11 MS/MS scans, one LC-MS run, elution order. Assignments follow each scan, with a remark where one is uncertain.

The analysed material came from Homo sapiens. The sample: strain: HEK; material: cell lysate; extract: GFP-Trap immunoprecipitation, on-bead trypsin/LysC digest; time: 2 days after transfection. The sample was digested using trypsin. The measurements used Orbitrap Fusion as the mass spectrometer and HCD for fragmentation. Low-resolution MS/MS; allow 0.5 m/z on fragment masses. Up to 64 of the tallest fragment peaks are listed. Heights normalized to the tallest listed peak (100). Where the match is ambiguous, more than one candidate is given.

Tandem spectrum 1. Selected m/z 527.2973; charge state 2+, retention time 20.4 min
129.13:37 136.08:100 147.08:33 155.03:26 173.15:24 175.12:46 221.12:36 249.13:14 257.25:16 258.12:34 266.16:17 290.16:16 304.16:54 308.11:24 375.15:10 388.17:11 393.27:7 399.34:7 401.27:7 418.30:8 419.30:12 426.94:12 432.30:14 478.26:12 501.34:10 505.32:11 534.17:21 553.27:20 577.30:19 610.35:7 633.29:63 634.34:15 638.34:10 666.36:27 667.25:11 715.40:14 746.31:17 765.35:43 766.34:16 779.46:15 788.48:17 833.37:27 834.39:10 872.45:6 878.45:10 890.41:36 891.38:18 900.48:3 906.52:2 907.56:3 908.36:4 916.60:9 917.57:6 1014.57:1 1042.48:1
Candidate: HQACLLLQK, 90%
Fragment assignments: y1 = 147.08 | y3 = 388.17 | y4 = 501.34 | y7 = 788.48 | y8 = 916.60 | b2 = 266.16 | b5 = 553.27 | b6 = 666.36 | b7 = 779.46 | b8 = 907.56 | y1-18 = 129.13 | y2-18 = 257.25 | y2-17 = 258.12 | b2-17 = 249.13 | a6 = 638.34 | b6 isotope = 667.25 | y8 isotope = 917.57

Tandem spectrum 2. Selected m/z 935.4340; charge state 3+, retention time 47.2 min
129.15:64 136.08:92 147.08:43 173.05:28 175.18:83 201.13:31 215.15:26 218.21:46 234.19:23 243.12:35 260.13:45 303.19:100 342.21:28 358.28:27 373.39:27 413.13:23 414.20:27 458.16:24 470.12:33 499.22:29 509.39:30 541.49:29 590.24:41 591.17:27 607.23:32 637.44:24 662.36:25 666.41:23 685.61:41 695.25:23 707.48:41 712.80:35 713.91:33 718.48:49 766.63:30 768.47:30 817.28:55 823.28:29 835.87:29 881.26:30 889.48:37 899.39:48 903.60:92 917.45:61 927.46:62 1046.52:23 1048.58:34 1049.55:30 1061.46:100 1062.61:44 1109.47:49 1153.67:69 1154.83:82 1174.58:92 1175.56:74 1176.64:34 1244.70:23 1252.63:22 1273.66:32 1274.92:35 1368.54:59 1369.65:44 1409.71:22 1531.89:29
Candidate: TVQHQDCSPLSGDYVIEDVQGDDKR, 90%
Fragment assignments: y1 = 175.18 | y2 = 303.19 | y5 = 590.24 | y7 = 817.28 | y9 = 1061.46 | y10 = 1174.58 | y11 = 1273.66 | y11(2+) = 637.44 | y19(2+) = 1048.58 | b2 = 201.13 | b8 = 899.39 | b10 = 1109.47 | b13 = 1368.54 | b14(2+) = 766.63 | a2 = 173.05 | imm. Y = 136.08 | y9 isotope = 1062.61 | y10 isotope = 1175.56 | b13 isotope = 1369.65

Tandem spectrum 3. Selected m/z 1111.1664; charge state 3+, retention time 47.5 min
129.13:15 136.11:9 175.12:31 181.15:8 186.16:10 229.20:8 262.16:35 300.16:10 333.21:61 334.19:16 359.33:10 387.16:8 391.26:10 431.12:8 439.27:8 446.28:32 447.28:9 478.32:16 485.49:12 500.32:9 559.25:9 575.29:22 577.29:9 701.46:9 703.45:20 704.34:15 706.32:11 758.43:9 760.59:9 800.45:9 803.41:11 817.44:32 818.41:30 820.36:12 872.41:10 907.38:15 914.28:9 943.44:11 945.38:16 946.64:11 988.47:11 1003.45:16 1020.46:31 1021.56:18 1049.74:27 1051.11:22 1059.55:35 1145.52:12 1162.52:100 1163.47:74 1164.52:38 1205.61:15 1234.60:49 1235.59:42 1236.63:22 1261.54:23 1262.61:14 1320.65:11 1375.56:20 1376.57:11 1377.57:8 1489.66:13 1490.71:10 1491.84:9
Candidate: KFDEGENSLGQNSFSTTNNVCNQNQEIASR, 90%
Fragment assignments: y1 = 175.12 | y2 = 262.16 | y3 = 333.21 | y4 = 446.28 | y5 = 575.29 | y6 = 703.45 | y7 = 817.44 | y8 = 945.38 | y9 = 1059.55 | y10 = 1162.52 | y11 = 1261.54 | y12 = 1375.56 | y13 = 1489.66 | b3 = 391.26 | b5 = 577.29 | b6 = 706.32 | b7 = 820.36 | b8 = 907.38 | b9 = 1020.46 | b11 = 1205.61 | y7-17 = 800.45 | y10-17 = 1145.52 | b5-18 = 559.25 | b7-17 = 803.41 | b9-17 = 1003.45 | y4 isotope = 447.28 | b9 isotope = 1021.56 | y10 isotope = 1163.47 | y11 isotope = 1262.61 | y12 isotope = 1376.57 | y13 isotope = 1490.71

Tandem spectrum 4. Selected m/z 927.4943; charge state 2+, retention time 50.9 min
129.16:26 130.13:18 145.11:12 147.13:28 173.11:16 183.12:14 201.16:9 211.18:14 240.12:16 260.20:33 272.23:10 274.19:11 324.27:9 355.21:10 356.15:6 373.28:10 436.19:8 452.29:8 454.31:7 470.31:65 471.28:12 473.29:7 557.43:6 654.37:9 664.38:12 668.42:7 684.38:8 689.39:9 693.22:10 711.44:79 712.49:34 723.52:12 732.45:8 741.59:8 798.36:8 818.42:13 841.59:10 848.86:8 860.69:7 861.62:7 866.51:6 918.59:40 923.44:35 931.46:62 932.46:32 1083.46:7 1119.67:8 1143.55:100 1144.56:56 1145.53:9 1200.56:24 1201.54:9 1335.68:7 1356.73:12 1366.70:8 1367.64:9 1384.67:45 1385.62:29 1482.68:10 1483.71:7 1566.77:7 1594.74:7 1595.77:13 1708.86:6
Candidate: TATVCGRELPDGPSPLLK, 90%
Fragment assignments: y1 = 147.13 | y2 = 260.20 | y4 = 470.31 | y5 = 557.43 | y6 = 654.37 | y7 = 711.44 | y9 = 923.44 | y16(2+) = 841.59 | b2 = 173.11 | b3 = 274.19 | b7 = 689.39 | b8 = 818.42 | b9 = 931.46 | b11 = 1143.55 | b12 = 1200.56 | b14 = 1384.67 | b16 = 1594.74 | y1-18 = 129.16 | y4-18 = 452.29 | b4-18 = 355.21 | b14-18 = 1366.70 | b14-17 = 1367.64 | a2 = 145.11 | a16 = 1566.77 | y3 or b4 = 373.28 | y14-18(2+) or b15-18(2+) = 732.45 | y14(2+) or b15(2+) = 741.59 | prec-18(2+) = 918.59 | y4 isotope = 471.28 | y7 isotope = 712.49 | b9 isotope = 932.46 | b11 isotope = 1144.56 | b12 isotope = 1201.54 | b14 isotope = 1385.62

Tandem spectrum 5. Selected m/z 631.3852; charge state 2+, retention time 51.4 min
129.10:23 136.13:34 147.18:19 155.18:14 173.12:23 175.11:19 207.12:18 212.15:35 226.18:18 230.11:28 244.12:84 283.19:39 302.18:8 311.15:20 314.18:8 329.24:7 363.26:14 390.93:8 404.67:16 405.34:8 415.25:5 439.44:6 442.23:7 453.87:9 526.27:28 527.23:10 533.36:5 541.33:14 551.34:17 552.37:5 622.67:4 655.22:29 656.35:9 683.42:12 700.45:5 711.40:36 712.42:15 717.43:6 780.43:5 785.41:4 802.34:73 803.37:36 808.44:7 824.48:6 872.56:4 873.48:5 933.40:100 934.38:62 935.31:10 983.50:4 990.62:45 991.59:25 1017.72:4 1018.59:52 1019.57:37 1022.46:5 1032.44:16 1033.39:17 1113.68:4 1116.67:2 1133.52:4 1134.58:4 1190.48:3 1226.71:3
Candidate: GLRVDGLPPLPK, 99%
Theoretical neutral mass: 1260.7554 Da
Explained intensity: 31%
Fragment assignments: y1 = 147.18 | y2 = 244.12 | y5 = 551.34 | b5 = 541.33 | b7 = 711.40 | b8 = 808.44 | b8(2+) = 404.67 | b10 = 1018.59 | y1-18 = 129.10 | y2-18 = 226.18 | y5-18 = 533.36 | a7 = 683.42 | a8 = 780.43 | y5 isotope = 552.37 | b7 isotope = 712.42 | b10 isotope = 1019.57

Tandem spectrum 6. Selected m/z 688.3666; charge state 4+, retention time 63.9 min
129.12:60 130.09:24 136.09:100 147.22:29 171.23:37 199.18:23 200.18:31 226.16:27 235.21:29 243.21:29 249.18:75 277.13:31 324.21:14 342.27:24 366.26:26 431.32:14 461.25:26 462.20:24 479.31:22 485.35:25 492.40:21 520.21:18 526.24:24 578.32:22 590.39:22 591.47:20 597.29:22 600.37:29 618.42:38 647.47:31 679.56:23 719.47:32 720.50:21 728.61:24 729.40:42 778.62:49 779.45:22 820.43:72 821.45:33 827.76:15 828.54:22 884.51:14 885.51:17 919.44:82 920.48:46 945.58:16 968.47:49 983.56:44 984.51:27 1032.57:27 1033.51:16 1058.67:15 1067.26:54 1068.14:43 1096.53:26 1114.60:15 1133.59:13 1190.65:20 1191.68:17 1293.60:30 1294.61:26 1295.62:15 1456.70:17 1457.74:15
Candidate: LYNKVPPNGLVVYCGTIVTEEGKEK, 90%
Fragment assignments: y1 = 147.22 | y4 = 461.25 | y5 = 590.39 | y6 = 719.47 | y7 = 820.43 | y8 = 919.44 | y9 = 1032.57 | y10 = 1133.59 | y11 = 1190.65 | y12 = 1293.60 | y12(2+) = 647.47 | y13 = 1456.70 | y14(2+) = 778.62 | y15(2+) = 827.76 | y16(2+) = 884.51 | y19(3+) = 679.56 | y20(2+) = 1067.26 | b2 = 277.13 | b5 = 618.42 | b9 = 983.56 | b9(2+) = 492.40 | b10 = 1096.53 | y1-18 = 129.12 | b5-18 = 600.37 | a2 = 249.18 | imm. Y = 136.09 | y7 isotope = 821.45 | y8 isotope = 920.48 | b9 isotope = 984.51 | y9 isotope = 1033.51 | y11 isotope = 1191.68 | y12 isotope = 1294.61

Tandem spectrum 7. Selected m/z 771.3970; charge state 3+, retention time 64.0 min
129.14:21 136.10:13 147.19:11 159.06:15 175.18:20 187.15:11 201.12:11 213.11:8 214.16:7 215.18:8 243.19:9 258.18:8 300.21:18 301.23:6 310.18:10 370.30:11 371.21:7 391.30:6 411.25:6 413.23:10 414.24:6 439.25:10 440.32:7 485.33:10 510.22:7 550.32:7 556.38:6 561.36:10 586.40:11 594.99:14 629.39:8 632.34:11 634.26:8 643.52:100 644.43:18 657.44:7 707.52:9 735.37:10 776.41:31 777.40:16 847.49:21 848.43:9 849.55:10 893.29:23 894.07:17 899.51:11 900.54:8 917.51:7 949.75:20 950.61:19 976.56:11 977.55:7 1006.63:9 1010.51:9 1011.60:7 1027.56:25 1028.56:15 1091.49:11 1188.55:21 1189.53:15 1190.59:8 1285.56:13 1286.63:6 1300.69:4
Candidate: KQIWTLEQPPDEAGSAAVCLR, 90%
Fragment assignments: y1 = 175.18 | y3 = 391.30 | y5 = 561.36 | y6 = 632.34 | y8 = 776.41 | y9 = 847.49 | y10 = 976.56 | y11 = 1091.49 | y12 = 1188.55 | y12(2+) = 594.99 | y13 = 1285.56 | y13(2+) = 643.52 | y14(2+) = 707.52 | b2(2+) = 129.14 | b3 = 370.30 | b4 = 556.38 | b5 = 657.44 | b7 = 899.51 | b8 = 1027.56 | b8-17 = 1010.51 | a5 = 629.39 | imm. W = 159.06 | y8 isotope = 777.40 | y9 isotope = 848.43 | y10 isotope = 977.55 | b8-17 isotope = 1011.60 | y12 isotope = 1189.53 | y13 isotope = 1286.63

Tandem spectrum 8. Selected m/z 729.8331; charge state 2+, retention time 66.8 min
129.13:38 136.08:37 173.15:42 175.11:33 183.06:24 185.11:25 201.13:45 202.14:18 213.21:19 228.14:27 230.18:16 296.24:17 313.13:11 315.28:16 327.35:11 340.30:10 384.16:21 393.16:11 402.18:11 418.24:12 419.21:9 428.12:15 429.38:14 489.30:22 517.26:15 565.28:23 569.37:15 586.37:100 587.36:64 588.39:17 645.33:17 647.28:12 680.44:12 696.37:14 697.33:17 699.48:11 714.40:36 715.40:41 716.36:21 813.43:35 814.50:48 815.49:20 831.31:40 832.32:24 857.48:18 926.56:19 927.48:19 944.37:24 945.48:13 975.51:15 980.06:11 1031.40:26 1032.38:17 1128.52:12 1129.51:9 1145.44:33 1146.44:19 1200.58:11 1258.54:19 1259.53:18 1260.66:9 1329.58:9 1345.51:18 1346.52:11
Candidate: ISLNSLCYGDMDK, 90%
Fragment assignments: y3 = 393.16 | y5 = 565.28 | y7 = 831.31 | y8 = 944.37 | y9 = 1031.40 | y10 = 1145.44 | y11 = 1258.54 | y12 = 1345.51 | b2 = 201.13 | b4 = 428.12 | y1-18 = 129.13 | b2-18 = 183.06 | b3-18 = 296.24 | a2 = 173.15 | imm. Y = 136.08 | y7 isotope = 832.32 | y8 isotope = 945.48 | y9 isotope = 1032.38 | y10 isotope = 1146.44 | y11 isotope = 1259.53 | y12 isotope = 1346.52

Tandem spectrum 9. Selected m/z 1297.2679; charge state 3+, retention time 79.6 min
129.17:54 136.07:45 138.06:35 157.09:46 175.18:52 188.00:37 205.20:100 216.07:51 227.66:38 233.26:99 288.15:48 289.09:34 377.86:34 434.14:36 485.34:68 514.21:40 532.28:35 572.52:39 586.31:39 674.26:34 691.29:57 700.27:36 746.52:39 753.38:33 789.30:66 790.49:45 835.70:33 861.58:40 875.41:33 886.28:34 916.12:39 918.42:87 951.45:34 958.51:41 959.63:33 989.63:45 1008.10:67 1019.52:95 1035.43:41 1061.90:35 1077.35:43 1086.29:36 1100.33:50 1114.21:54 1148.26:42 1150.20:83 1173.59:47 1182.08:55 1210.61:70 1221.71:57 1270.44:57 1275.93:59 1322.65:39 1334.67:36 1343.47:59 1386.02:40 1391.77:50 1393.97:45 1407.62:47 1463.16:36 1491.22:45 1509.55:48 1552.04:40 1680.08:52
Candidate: TMIGEPMNFVHLTHIGSGEM(ox)GAGDGLAMTGAVQEQMR, 55% / TMIGEPM(ox)NFVHLTHIGSGEMGAGDGLAMTGAVQEQMR, 35%
Fragment assignments (best match): y1 = 175.18 | y3 = 434.14 | y5 = 691.29 | y7 = 861.58 | y8 = 918.42 | y9 = 1019.52 | y11 = 1221.71 | y12 = 1334.67 | y13 = 1391.77 | y27(2+) = 1386.02 | y32(2+) = 1680.08 | b2 = 233.26 | b5 = 532.28 | b20(2+) = 1100.33 | y1-18 = 157.09 | y2-18 = 288.15 | a2 = 205.20

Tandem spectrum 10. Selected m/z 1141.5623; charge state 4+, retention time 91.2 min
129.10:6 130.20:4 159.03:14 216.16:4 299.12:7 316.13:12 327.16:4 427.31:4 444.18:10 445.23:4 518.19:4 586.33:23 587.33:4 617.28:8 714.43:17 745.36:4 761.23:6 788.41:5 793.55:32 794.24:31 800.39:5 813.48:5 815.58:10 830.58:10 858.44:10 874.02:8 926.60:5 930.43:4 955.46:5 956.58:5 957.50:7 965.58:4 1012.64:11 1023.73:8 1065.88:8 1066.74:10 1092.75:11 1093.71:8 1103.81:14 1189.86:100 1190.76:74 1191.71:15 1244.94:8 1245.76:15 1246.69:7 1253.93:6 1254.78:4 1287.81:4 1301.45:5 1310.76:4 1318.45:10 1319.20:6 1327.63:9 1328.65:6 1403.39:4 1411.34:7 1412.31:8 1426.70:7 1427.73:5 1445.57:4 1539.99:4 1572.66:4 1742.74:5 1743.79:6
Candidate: DGTAYYFHLQTFQGIWEQPPGCPLNTSHLTREEIQSAVTK, 90%
Fragment assignments: y18(2+) = 1012.64 | y20(2+) = 1092.75 | y21(3+) = 761.23 | y22(2+) = 1189.86 | y22(3+) = 793.55 | y23(2+) = 1253.93 | y24(2+) = 1318.45 | y25(2+) = 1411.34 | b8 = 955.46 | b13 = 1572.66 | b14(2+) = 815.58 | b15 = 1742.74 | y1-18 = 129.10 | y8-17 = 858.44 | b4-18 = 327.16 | b12-18 = 1426.70 | y23-17(3+) or y23-18(3+) = 830.58 | imm. W = 159.03 | b12-18 isotope = 1427.73 | b15 isotope = 1743.79

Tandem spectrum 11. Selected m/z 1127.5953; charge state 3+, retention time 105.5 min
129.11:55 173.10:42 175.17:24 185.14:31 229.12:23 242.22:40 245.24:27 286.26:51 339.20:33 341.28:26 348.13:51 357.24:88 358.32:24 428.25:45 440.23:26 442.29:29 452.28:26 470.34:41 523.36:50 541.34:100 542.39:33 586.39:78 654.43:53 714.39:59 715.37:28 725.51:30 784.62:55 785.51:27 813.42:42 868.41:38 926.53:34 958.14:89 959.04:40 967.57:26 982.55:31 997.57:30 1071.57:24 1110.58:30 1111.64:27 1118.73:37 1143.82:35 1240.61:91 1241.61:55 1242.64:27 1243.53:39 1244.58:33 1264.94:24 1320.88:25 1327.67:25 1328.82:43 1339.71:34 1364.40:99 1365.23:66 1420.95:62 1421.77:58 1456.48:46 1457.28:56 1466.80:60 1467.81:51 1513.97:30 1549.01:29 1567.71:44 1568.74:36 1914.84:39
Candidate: TALALAIAQELGSKVPFCPMVGSEVYSTEIKK, 90%
Fragment assignments: y7 = 868.41 | y8 = 967.57 | y11 = 1240.61 | y12 = 1339.71 | y14 = 1567.71 | y14(2+) = 784.62 | y17 = 1914.84 | y17(2+) = 958.14 | y21(2+) = 1143.82 | y23(2+) = 1264.94 | y24(2+) = 1328.82 | y25(2+) = 1364.40 | y26(2+) = 1420.95 | y27(2+) = 1456.48 | b2 = 173.10 | b3 = 286.26 | b4 = 357.24 | b5 = 470.34 | b6 = 541.34 | b7 = 654.43 | b8 = 725.51 | b10 = 982.55 | b15 = 1466.80 | y1-18 = 129.11 | b4-18 = 339.20 | b5-18 = 452.28 | b6-18 = 523.36 | a5 = 442.29 | y19(2+) or b21(2+) = 1071.57 | b4 isotope = 358.32 | b6 isotope = 542.39 | y11 isotope = 1241.61 | b15 isotope = 1467.81 | y14 isotope = 1568.74